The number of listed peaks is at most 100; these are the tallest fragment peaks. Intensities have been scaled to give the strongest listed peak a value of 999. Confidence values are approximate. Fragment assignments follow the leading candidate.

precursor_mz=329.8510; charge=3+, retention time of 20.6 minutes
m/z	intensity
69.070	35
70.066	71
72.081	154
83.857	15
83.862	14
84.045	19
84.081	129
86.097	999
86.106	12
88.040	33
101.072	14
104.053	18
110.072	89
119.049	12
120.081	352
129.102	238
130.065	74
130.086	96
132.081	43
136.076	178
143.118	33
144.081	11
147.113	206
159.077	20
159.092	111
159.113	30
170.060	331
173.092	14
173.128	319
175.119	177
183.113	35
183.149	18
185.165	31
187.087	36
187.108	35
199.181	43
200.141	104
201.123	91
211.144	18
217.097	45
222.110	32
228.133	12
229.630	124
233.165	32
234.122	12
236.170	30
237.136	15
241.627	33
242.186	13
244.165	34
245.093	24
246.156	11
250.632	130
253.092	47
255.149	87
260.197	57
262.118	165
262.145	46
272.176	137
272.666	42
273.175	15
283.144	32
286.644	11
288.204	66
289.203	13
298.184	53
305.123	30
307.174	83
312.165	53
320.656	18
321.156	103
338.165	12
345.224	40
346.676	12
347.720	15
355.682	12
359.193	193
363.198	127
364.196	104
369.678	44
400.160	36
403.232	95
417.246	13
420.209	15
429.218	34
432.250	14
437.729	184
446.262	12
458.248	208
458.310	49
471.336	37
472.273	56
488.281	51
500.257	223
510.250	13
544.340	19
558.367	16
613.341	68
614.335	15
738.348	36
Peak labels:
175.119	y1 +R
363.198	y3 +TS
500.257	y4 +H
250.632	y4^2+
613.341	y5 +I
307.174	y5^2+
364.196	y6^2+ +N
437.729	y7^2+ +F
488.281	b4
241.627	y4-18^2+
355.682	y6-17^2+
429.218	y7-17^2+
233.165	a2
86.097	imm. L/I
110.072	imm. H
120.081	imm. F
Peptide matches:
* IFNIHTSR	near certain
PTMs: none | Calculated mass: 986.5298 Da | Error: +1.4 ppm | Backbone bonds with an ion: 6 of 7 | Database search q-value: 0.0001 | Source protein: AAA+ ATPase domain-containing protein (PSYICH_LOCUS3069, A0A9P0GA44) | Organism: Psylliodes chrysocephalus | Precursor neutral mass: 986.531 Da | Residues whose order the peaks leave open: T6-S7

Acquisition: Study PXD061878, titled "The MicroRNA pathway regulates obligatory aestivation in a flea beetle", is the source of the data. Source species: Psylliodes chrysocephalus. The study asks whether the microRNA pathway regulates obligatory summer dormancy (aestivation) in the cabbage stem flea beetle. Female adults fed dsRNA against Dicer-1 and Drosha, or control dsRNA against GFP, were sampled before aestivation (5 days) and during aestivation (15 days), with controls also at 30 days. Whole-body proteomes were compared by label-free quantification. Sample details: material: whole body, adult females (pool of 4). Digestion protease: trypsin. The measurements used Q Exactive as the mass spectrometer and HCD for fragmentation.